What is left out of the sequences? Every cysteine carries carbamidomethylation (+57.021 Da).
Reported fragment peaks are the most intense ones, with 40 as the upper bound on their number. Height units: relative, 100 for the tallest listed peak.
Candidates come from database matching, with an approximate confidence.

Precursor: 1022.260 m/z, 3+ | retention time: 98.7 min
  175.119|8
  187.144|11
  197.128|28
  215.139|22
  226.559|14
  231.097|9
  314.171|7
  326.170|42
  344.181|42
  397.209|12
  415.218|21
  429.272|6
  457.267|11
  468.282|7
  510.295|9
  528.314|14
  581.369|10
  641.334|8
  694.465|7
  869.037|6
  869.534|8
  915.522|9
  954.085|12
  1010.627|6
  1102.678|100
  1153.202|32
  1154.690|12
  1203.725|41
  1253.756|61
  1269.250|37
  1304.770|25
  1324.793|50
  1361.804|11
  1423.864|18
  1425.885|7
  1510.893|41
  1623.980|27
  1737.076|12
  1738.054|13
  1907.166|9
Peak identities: y1 175.119; y8 915.522; y11 1253.756; y12 1324.793; y13 1423.864; y14 1510.893; y15 1623.980; y16 1737.076; y16++ 869.037; y18 1907.166; y18++ 954.085; y19++ 1010.627; y21++ 1102.678; y22++ 1153.202; y23++ 1203.725; y24++ 1269.250; y25++ 1304.770; b2 215.139; b3 344.181; b4 457.267; b2-H2O 197.128; b3-H2O 326.170; b5-H2O 510.295; b6-H2O 641.334; a2 187.144; a4 429.272; TE internal 231.097; ELA internal 314.171; TELA internal 415.218; PSLGL internal 468.282; PSLGLL internal 581.369; y16++ 13C 869.534
Possible sequences: {"LTELAMTTPSLGLLLSVAPIKAEKEVIAR": "confident, 99%"}
Chemical formula: C138H242N34O41S; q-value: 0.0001; Source protein: Alcohol dehydrogenase, class IV (Ferpe_1767, H9UE77); Organism: Fervidobacterium pennivorans; Precursor neutral mass: 3063.758 Da; Stretches of unproven order: L1-T2, P9-S10, G12-L13, P19-K21, A22-A28

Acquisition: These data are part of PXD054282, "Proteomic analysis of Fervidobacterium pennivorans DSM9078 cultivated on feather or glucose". Sample species: Fervidobacterium pennivorans DSM 9078. Sample conditions: strain: DSM 9078; genome: CP003260. Proteins were cut into peptides with trypsin. Instrument of acquisition: Orbitrap Exploris 480.